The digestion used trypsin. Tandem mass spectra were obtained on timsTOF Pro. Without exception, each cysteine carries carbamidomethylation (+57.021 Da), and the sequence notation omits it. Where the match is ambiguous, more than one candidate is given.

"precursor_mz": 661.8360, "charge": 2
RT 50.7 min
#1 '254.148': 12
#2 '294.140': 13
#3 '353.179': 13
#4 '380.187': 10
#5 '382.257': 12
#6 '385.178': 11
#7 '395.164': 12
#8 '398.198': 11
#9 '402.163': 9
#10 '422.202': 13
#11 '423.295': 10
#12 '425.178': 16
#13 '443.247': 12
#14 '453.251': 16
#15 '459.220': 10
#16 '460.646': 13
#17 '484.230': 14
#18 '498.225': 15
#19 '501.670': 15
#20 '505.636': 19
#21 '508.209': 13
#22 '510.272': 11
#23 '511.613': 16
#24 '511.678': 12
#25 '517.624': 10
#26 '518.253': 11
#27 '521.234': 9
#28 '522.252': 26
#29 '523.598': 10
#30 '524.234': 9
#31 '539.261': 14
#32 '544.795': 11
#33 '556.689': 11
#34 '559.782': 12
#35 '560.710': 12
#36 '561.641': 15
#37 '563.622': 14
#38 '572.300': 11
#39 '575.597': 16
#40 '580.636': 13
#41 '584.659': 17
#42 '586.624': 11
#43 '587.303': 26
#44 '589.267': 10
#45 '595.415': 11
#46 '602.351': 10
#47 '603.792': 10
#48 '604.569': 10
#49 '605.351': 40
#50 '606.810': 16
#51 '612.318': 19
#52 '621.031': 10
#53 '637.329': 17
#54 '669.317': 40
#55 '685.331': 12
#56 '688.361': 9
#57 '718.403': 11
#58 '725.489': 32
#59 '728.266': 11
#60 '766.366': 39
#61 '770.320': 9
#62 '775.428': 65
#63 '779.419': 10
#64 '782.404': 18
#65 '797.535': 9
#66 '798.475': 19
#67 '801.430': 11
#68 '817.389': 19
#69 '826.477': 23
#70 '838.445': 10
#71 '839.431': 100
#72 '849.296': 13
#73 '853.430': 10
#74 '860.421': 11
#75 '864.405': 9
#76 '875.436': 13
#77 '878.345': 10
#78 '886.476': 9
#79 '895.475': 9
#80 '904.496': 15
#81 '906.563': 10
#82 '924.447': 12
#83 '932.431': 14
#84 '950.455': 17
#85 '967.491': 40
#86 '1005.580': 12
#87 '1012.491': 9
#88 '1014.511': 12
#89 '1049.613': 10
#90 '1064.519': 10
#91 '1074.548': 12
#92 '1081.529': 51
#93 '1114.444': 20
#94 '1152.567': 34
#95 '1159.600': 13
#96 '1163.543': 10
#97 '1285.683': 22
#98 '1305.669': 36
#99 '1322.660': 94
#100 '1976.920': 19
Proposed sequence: VAANQGLFDLM(+15.99)K
ID confidence: 99%
Other possibilities: -
Matched intensity: 28%
Bond coverage: 8 of 11
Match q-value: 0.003
Cleavage: one end was not made by the enzyme
Residues whose order the peaks leave open: D9-K12
Identified fragments: y(4) = 522.252; y(11)-17(2+) = 603.792; y(11)(2+) = 612.318; b(7)-17 = 637.329; y(5) = 669.317; y(7)-64 = 775.428; y(6) = 782.404; b(8) = 801.430; y(7) = 839.431; y(8)-17 = 950.455; y(8) = 967.491; b(10)-17 = 1012.491; y(9)-17 = 1064.519; y(9) = 1081.529; y(10) = 1152.567; y(11)-64 = 1159.600